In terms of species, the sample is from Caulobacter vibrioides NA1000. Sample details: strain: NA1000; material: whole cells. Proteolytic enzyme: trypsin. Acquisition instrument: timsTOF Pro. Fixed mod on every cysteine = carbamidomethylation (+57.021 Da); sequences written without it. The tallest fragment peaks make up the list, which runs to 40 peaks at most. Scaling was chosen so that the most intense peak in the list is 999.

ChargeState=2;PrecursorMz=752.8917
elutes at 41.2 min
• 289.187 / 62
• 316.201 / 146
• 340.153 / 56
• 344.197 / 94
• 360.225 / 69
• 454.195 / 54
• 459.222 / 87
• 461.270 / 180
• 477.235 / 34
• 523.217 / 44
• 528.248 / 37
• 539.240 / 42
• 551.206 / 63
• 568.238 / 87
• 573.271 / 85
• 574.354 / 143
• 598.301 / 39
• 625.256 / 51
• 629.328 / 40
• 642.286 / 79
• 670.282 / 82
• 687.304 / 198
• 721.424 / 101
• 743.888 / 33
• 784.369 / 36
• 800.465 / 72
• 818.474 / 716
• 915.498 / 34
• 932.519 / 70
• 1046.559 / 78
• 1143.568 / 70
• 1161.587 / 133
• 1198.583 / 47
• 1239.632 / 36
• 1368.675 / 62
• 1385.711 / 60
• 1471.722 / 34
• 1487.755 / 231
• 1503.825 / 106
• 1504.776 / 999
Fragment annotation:
ion	m/z
y3	289.187
a3	316.201
b3	344.197
y4	360.225
b4	459.222
y5	461.270
b5	573.271
y6	574.354
y12-NH3²⁺	629.328
b6-NH3	670.282
b6	687.304
y7	721.424
parent-H2O²⁺	743.888
b7	784.369
y8-H2O	800.465
y8	818.474
y9-NH3	915.498
y9	932.519
y10	1046.559
y11-H2O	1143.568
y11	1161.587
b11-H2O	1198.583
parent	1504.776
Top candidate: FT[-18.0106]LDNNPFLTAAAK
Posterior probability: 80%
Neutral mass: 1503.769 Da